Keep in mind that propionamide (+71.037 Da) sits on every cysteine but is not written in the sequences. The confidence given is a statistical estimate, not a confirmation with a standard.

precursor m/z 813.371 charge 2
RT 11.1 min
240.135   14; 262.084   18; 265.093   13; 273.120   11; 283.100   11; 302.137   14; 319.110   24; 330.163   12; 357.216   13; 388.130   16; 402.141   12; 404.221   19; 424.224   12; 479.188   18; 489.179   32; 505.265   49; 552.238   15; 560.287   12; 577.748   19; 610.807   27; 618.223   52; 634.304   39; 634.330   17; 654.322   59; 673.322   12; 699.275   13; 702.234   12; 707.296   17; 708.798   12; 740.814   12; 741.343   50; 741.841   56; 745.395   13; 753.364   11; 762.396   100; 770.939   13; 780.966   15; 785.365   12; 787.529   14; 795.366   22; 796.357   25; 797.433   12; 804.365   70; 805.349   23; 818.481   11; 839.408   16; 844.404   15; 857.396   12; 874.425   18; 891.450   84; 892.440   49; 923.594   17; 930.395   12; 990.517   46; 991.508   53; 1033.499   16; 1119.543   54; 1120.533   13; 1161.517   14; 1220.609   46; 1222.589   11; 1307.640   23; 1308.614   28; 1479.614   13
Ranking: {"GSCSTEVEKETQEK": 0.99}
PTMs: only the fixed ones
Monoisotopic mass: 1624.7250 Da
Bonds covered: 11 of 13
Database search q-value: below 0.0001
Protein: V-type proton ATPase subunit G 1 (ATP6V1G1, O75348)
Position in protein: 67-80
Organism: Homo sapiens
Measured neutral mass: 1624.727 Da
Order not shown by the fragments: G1-S2, Q12-E13
Fragment annotation:
240.135   14 [none]; 262.084   18 [none]; 265.093   13 [none]; 273.120   11 [none]; 283.100   11 [none]; 302.137   14 [none]; 319.110   24 [b3+]; 330.163   12 [none]; 357.216   13 [internal VEK]; 388.130   16 [b4-H2O+]; 402.141   12 [none]; 404.221   19 [y3+]; 424.224   12 [none]; 479.188   18 [none]; 489.179   32 [b5-H2O+]; 505.265   49 [y4+]; 552.238   15 [b10-H2O++]; 560.287   12 [y9++]; 577.748   19 [none]; 610.807   27 [y10++]; 618.223   52 [b6-H2O+]; 634.304   39 [y5+]; 634.330   17 [none]; 654.322   59 [y11++]; 673.322   12 [none]; 699.275   13 [none]; 702.234   12 [none]; 707.296   17 [none]; 708.798   12 [none]; 740.814   12 [none]; 741.343   50 [y12++]; 741.841   56 [y12++ isotope]; 745.395   13 [none]; 753.364   11 [none]; 762.396   100 [y6+]; 770.939   13 [none]; 780.966   15 [none]; 785.365   12 [none]; 787.529   14 [none]; 795.366   22 [none]; 796.357   25 [none]; 797.433   12 [none]; 804.365   70 [precursor-H2O++]; 805.349   23 [none]; 818.481   11 [none]; 839.408   16 [none]; 844.404   15 [none]; 857.396   12 [none]; 874.425   18 [y7-NH3+]; 891.450   84 [y7+]; 892.440   49 [none]; 923.594   17 [none]; 930.395   12 [none]; 990.517   46 [y8+]; 991.508   53 [none]; 1033.499   16 [none]; 1119.543   54 [y9+]; 1120.533   13 [none]; 1161.517   14 [none]; 1220.609   46 [y10+]; 1222.589   11 [none]; 1307.640   23 [y11+]; 1308.614   28 [none]; 1479.614   13 [b13+]

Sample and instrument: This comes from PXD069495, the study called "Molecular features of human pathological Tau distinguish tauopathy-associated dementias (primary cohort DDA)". Derived from Homo sapiens. The sample: material: cerebral cortex; clinical group: Alzheimer disease; extract: sarkosyl-insoluble fraction. Digested with trypsin. Acquired on timsTOF Pro.